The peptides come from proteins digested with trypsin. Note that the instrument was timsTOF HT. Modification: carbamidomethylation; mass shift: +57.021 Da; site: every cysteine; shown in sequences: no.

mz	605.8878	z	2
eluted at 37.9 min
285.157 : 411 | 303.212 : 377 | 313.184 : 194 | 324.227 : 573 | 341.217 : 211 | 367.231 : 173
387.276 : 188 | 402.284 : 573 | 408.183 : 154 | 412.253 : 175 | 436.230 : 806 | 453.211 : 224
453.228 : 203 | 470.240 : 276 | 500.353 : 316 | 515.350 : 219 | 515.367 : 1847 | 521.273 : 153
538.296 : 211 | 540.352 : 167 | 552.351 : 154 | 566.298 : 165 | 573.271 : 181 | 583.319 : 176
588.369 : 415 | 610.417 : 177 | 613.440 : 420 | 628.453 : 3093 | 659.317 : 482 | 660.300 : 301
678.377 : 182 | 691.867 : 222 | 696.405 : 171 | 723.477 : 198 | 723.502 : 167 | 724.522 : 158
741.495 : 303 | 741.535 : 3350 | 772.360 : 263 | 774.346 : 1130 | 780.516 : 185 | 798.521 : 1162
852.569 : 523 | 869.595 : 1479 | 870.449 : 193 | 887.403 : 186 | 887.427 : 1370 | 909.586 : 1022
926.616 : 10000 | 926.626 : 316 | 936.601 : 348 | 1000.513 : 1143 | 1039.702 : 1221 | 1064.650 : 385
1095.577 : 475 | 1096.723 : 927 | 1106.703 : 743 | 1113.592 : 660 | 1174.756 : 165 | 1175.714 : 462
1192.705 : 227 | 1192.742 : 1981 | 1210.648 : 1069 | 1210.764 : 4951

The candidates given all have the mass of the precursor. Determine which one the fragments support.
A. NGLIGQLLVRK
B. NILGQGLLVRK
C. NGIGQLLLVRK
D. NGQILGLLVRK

C; NGIGQLLLVRK.

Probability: 0.99
Fragment matches:
285.157  b3
303.212  y2
402.284  y3
412.253  internal IGQL
453.211  b5-NH3
470.240  b5
515.367  y4
540.352  y10-NH3²⁺
566.298  b6-NH3
583.319  b6
628.453  y5
696.405  b7
741.535  y6
852.569  y7-NH3
869.595  y7
909.586  y8-NH3
926.616  y8
1039.702  y9
1064.650  b10
1096.723  y10
1210.764  parent